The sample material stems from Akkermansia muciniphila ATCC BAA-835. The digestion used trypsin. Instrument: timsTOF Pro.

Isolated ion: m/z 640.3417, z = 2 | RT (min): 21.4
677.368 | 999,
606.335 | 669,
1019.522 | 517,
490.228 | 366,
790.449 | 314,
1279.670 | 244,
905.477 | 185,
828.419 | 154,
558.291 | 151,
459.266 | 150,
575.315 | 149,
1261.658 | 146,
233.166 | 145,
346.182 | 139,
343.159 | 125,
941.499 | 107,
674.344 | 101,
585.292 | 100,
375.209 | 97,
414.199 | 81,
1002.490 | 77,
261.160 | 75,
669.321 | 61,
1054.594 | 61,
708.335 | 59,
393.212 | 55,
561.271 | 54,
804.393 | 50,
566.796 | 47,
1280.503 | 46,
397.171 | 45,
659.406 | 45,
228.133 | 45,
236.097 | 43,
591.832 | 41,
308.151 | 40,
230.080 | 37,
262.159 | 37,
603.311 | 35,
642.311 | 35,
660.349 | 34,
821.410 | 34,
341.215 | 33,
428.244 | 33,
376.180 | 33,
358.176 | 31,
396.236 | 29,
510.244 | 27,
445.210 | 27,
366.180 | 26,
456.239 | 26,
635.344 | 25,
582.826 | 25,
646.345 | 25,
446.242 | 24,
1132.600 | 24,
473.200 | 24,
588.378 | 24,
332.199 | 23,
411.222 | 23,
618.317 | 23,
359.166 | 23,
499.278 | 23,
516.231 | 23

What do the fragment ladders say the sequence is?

The uncharged mass of the precursor at m/z 640.3417 (2+) is 1278.669 Da.

The y series goes from the C-terminus, and its starting value is water plus a proton (19.018):
y 346.182: +327.164 = residues not identified by this step
y 459.266: +113.084 = L/I
y 606.335: +147.069 = F
y 677.368: +71.033 = A
y 790.449: +113.081 = L/I
y 905.477: +115.028 = D
y 1019.522: +114.045 = N
y 1132.600: +113.078 = L/I
Subtract the last y ion from the whole peptide (MH+): 147.08 = F

Series: b; read from: N-terminus; start: a proton (1.007):
b2 261.160: +260.153 = a gap (could be F + L/I, in either order)
b4 490.228: +229.068 = a gap (could be D + N, in either order)
b5 603.311: +113.083 = L/I
b6 674.344: +71.033 = A
b7 821.410: +147.066 = F

Reading, N- to C-terminus: FLNDLAFL{327.164} (unresolved stretches are given as masses). L = Leu or Ile.

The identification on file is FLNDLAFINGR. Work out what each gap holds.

Gap 327.164 -> NGR (327.166)
Calculated mass 1278.672 Da; observed 1278.669 Da.

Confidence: 0.99
Fragment assignments: y3 at 346.182; y4 at 459.266; y5 at 606.335; y6 at 677.368; y7 at 790.449; y8 at 905.477; y9 at 1019.522; y10 at 1132.600; b2 at 261.160; b4 at 490.228; b5 at 603.311; b6 at 674.344; b7 at 821.410; y6-NH3 at 660.349; y9-NH3 at 1002.490; y10-NH3^2 at 558.291; b3-NH3 at 358.176; b4-NH3 at 473.200; b5-H2O at 585.292; b7-NH3 at 804.393; a2 at 233.166; a5 at 575.315; precursor at 1279.670; LN internal at 228.133; LND internal at 343.159; NDLA internal at 414.199